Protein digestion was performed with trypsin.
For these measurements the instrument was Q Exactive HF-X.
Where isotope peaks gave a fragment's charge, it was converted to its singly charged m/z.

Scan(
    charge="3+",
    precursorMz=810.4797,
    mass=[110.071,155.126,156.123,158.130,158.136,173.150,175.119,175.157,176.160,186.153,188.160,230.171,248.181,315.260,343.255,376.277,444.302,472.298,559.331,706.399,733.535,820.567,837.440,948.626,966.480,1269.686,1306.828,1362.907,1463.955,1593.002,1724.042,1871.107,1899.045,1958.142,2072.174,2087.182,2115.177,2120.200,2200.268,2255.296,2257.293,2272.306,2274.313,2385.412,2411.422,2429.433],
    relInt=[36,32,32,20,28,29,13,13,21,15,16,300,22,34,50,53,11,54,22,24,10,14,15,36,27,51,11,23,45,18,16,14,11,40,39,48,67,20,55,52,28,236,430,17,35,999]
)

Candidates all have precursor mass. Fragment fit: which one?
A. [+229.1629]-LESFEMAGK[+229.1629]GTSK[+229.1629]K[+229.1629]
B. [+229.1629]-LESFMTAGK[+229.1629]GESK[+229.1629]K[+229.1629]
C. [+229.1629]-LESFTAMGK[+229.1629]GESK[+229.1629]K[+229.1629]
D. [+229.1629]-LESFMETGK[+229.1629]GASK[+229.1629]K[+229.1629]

[+229.1629]-LESFMETGK[+229.1629]GASK[+229.1629]K[+229.1629], listed as D. Number of matched b and y ions: 13 for A, 13 for B, 11 for C and 17 for D.

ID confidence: firm, 99%
What each peak is: 376.28 y1, 733.54 y2, 820.57 y3, 948.63 y5, 1362.91 y7, 1463.96 y8, 1593.00 y9, 1724.04 y10, 1871.11 y11, 1958.14 y12, 2087.18 y13, 343.26 b1, 472.30 b2, 559.33 b3, 706.40 b4, 837.44 b5, 966.48 b6, 315.26 a1, 444.30 a2, 2429.43 precursor, 230.17 whole tag